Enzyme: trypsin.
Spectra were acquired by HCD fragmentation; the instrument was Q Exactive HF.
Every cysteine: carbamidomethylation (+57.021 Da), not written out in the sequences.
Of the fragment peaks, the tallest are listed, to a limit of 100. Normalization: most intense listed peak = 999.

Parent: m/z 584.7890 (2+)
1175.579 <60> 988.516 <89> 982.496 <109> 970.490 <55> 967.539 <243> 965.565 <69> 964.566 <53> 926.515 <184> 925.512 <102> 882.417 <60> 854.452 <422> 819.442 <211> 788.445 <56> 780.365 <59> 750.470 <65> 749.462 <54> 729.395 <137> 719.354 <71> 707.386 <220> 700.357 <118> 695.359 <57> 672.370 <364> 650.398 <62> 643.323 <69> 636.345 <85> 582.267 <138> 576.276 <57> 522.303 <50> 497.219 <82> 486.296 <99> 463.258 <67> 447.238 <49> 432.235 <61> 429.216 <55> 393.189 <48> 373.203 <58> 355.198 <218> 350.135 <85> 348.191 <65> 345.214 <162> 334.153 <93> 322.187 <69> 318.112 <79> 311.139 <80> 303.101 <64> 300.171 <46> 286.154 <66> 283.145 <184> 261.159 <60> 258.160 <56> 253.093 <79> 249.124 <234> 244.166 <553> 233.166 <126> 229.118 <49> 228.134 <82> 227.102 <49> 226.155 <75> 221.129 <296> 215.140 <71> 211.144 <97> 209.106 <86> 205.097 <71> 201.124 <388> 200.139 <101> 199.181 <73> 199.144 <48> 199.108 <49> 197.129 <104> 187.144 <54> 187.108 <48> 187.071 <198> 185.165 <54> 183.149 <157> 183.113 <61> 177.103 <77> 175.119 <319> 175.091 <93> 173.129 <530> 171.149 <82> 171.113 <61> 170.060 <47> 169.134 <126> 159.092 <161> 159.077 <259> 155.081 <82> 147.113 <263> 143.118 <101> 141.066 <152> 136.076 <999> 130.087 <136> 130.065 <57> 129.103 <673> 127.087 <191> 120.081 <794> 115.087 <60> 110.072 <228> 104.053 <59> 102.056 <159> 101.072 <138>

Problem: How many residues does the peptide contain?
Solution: Residues: 9.

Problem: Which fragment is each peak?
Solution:
102.06,imm. E
120.08,imm. F
129.10,y1-H2O+
130.09,y1-NH3+
136.08,imm. Y
147.11,y1+
159.08,a2+
159.09,imm. W
187.07,b2+
226.16,y2-H2O+
244.17,y2+
350.14,b3+
355.20,y3-H2O+
373.20,y3+
429.22,int. WLE
447.24,int. FWL
486.30,y4+
497.22,int. YFW
576.28,precursor-NH3++
672.37,y5+
819.44,y6+
982.50,y7+

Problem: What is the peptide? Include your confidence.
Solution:
  GEYFWLEPK (very strong)
Further peaks fit a co-eluting peptide: SIIFANYIAR, 2+, precursor 584.33. Ions: y1+ 175.12, b2+ 201.12, y4+ 522.30, y5+ 636.35, y6+ 707.39, y7+ 854.45, y8+ 967.54